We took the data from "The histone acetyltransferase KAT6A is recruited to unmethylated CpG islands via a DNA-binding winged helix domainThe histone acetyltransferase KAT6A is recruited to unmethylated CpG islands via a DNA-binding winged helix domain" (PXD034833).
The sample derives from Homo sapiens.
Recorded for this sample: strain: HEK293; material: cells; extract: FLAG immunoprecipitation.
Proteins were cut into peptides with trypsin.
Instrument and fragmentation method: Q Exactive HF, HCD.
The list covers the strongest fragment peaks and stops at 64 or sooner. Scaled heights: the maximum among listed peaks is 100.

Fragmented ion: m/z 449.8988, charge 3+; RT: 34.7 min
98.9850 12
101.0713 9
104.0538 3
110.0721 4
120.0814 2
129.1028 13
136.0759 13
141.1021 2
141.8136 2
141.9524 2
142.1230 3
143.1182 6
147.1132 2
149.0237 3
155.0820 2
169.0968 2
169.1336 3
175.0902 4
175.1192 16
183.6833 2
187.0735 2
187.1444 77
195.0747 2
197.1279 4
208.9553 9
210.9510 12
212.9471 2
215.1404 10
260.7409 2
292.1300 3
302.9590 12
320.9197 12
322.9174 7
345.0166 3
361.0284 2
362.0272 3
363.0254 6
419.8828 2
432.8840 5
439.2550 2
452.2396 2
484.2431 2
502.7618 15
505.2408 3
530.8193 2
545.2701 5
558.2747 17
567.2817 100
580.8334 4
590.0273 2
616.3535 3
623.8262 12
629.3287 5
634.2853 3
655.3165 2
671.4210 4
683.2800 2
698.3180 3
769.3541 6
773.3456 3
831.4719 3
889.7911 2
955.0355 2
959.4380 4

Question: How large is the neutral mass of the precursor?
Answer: With 1.00728 as the proton mass, (m/z − 1.00728) × 3 = 1346.675 Da.

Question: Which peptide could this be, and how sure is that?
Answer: TIETLRENSER (99%)

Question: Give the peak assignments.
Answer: 567.2817 = y9^2, 187.1444 = a2, 558.2747 = y9-H2O^2, 175.1192 = y1, 502.7618 = y8^2, 623.8262 = y10^2, 215.1404 = b2, 197.1279 = b2-H2O, 505.2408 = y4, 773.3456 = y6-NH3, 634.2853 = y5, 452.2396 = y7^2

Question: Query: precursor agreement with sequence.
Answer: Calculated m/z 449.9003 implies an error of -3.3 ppm.

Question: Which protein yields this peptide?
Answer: Girdin (CCDC88A, Q3V6T2), residues 541 to 551.

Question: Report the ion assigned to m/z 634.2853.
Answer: You are looking at y5 at m/z 634.2853, which corresponds to the last 5 residues (ENSER), charge 1+.

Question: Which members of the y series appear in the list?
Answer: y1, y4, y5, y7, y8, y9 and y10.